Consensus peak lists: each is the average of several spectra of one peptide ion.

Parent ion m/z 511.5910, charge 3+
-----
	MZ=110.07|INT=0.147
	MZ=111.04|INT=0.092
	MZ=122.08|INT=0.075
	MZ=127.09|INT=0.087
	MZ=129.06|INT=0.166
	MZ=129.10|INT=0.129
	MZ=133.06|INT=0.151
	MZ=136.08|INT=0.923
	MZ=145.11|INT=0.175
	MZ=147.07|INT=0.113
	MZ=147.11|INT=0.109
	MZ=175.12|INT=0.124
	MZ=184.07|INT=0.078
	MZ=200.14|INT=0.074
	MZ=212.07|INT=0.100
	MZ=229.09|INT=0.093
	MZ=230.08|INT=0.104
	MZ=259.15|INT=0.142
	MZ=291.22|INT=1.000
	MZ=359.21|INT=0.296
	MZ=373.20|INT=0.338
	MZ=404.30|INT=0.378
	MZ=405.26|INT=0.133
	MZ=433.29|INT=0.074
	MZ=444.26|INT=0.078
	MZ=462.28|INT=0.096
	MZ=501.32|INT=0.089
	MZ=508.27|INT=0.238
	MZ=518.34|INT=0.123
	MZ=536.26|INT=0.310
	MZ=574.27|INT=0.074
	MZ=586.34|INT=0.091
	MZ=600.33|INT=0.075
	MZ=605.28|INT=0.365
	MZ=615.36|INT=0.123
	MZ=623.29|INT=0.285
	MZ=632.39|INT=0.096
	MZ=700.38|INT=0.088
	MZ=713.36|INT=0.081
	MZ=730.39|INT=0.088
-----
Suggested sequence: [iTRAQ4plex]-NNYSYDNNLK[iTRAQ4plex] (0.99)
Matched intensity: 66%; Cleavages seen: 8 of 9
Matched peaks: 291.22 [y1] | 404.30 [y2] | 518.34 [y3] | 632.39 [y4] | 259.15 [b1] | 373.20 [b2] | 536.26 [b3] | 623.29 [b4] | 501.32 [y3-NH3] | 615.36 [y4-NH3] | 730.39 [y5-NH3] | 605.28 [b4-H2O] | 508.27 [a3] | 229.09 [internal-NN] | 230.08 [internal-DN] | 136.08 [imm(Y)] | 145.11 [whole tag]

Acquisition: Taxon: Plasmodium falciparum. The technique used to fragment the peptides was HCD.